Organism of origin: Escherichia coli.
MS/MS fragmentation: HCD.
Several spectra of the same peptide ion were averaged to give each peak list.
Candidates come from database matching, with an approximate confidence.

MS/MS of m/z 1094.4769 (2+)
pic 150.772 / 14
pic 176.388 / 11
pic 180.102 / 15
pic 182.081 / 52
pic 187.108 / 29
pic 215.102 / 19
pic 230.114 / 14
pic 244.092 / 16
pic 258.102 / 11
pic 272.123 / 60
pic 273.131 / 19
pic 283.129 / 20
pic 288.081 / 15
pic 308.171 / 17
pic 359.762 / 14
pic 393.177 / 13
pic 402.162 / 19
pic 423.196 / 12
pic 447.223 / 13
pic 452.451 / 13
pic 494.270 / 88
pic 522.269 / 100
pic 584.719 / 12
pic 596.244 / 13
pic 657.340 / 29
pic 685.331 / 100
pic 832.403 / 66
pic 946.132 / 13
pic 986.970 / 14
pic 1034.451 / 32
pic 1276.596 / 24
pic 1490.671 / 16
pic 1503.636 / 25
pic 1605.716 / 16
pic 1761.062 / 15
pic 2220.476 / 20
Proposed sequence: VDGLHYFSDNKDVDGDQTY
Confidence in the match: confident
Molecular formula: C95H134N24O36
Explained intensity: 82%
Bond coverage: 11 of 18
Source protein: Outer membrane porin C (ompC, P06996)
Order taken from the database: V1-D2, L4-H5, S8-D9, N10-K11, D12-V13, G15-Q17
Assignments:
pic 150.772 / 14 unknown
pic 176.388 / 11 unknown
pic 180.102 / 15 unknown
pic 182.081 / 52 y1
pic 187.108 / 29 a2
pic 215.102 / 19 b2
pic 230.114 / 14 int. QT
pic 244.092 / 16 int. DQ
pic 258.102 / 11 unknown
pic 272.123 / 60 b3
pic 273.131 / 19 b3 isotope
pic 283.129 / 20 y2
pic 288.081 / 15 int. DGD
pic 308.171 / 17 int. GLH
pic 359.762 / 14 unknown
pic 393.177 / 13 y3-H2O
pic 402.162 / 19 int. GDQT
pic 423.196 / 12 int. DGLH
pic 447.223 / 13 unknown
pic 452.451 / 13 unknown
pic 494.270 / 88 a5
pic 522.269 / 100 b5
pic 584.719 / 12 unknown
pic 596.244 / 13 unknown
pic 657.340 / 29 a6
pic 685.331 / 100 b6
pic 832.403 / 66 b7
pic 946.132 / 13 unknown
pic 986.970 / 14 unknown
pic 1034.451 / 32 b9
pic 1276.596 / 24 b11
pic 1490.671 / 16 b13
pic 1503.636 / 25 y13
pic 1605.716 / 16 b14
pic 1761.062 / 15 unknown
pic 2220.476 / 20 unknown